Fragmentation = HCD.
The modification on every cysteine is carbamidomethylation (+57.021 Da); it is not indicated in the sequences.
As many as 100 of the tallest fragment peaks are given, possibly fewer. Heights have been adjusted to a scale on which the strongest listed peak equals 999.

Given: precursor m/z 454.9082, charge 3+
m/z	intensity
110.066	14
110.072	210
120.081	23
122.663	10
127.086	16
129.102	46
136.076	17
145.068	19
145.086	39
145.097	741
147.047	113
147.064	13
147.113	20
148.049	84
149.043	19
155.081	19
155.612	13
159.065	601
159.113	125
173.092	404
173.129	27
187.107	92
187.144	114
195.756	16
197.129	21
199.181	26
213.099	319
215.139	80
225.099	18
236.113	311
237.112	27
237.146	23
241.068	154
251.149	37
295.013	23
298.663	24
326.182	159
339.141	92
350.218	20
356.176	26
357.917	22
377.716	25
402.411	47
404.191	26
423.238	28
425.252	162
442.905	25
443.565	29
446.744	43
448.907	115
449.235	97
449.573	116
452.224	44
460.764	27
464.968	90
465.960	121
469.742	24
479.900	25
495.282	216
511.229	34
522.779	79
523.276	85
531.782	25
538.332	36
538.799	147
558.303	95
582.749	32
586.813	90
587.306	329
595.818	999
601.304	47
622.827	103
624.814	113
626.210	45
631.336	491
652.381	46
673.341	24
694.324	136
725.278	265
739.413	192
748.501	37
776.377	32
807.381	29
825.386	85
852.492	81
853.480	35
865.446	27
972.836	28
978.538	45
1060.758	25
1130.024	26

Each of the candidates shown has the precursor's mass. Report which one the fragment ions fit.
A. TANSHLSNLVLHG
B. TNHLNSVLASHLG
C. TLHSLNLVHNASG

Option: A; peptide: TANSHLSNLVLHG.

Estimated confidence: confident
Peak assignments:
110.072 imm. H
145.097 a2
155.081 b2-18
173.092 b2
213.099 y2
225.099 internal SH
251.149 internal HL
326.182 y3
339.141 internal NSH
350.218 internal VLH
356.176 b7^2
404.191 b8-18^2
425.252 y4
448.907 precursor-18^3
449.235 precursor-17^3
449.573 precursor-17^3 13C
452.224 internal NSHL
469.742 b9^2
495.282 y9^2
511.229 b5
538.332 y5
538.799 y10^2
586.813 y11-18^2
587.306 y11-17^2
595.818 y11^2
622.827 y12-17^2
631.336 y12^2
652.381 y6
694.324 b7-17
739.413 y7
807.381 b8-18
825.386 b8
852.492 y8